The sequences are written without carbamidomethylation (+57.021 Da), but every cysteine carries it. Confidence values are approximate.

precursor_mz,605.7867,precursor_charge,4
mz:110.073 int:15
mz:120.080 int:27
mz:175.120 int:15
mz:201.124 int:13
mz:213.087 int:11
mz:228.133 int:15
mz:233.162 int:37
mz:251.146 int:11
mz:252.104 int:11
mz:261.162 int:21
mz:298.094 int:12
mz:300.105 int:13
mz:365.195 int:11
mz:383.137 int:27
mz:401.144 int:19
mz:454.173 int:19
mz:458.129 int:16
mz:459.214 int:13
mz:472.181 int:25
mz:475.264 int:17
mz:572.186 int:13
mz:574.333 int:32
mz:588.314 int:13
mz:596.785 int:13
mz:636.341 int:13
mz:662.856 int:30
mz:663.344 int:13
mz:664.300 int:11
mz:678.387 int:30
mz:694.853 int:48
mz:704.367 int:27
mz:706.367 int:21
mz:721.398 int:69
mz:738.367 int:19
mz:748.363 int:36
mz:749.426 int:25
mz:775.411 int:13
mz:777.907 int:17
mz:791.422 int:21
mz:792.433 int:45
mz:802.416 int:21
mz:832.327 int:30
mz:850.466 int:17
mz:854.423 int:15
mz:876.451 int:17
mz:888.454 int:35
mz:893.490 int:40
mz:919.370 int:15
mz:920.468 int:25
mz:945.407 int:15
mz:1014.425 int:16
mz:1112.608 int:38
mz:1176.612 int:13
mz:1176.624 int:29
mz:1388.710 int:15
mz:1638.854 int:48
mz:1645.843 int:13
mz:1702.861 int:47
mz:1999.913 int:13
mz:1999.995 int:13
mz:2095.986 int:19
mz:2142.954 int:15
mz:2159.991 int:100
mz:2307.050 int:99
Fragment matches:
175.120 y1
1176.612 y9
1388.710 y11
694.853 y11++
738.367 y12++
1645.843 y14
1702.861 y15
920.468 y16++
1999.913 y17
2159.991 y18
2307.050 y19
261.162 b2
832.327 b7
945.407 b8
662.856 y11-CH4SO++
706.367 y12-CH4SO++
1638.854 y15-CH4SO
2095.986 y18-CH4SO
2142.954 y18-NH3
1014.425 b9-H2O
233.162 a2
365.195 HGGL internal
458.129 CCH internal
110.073 imm. H
120.080 imm. F
Call: IFCCHGGLSPDLQSM(+15.99)EQIRR - almost certain
Mods: oxidation on M15
Molecular formula: C100H162N32O32S3
Error: -0.7 ppm
Bonds covered: 11 of 19
Neutral mass: 2419.118 Da
Order not shown by the fragments: P10-D11, L12-R19

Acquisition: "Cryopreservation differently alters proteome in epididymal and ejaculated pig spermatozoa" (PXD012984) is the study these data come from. The sample was taken from Sus scrofa domesticus. Experimental condition: material: spermatozoa. Proteolysis: trypsin. The mass spectrometer used for acquisition was TripleTOF 5600.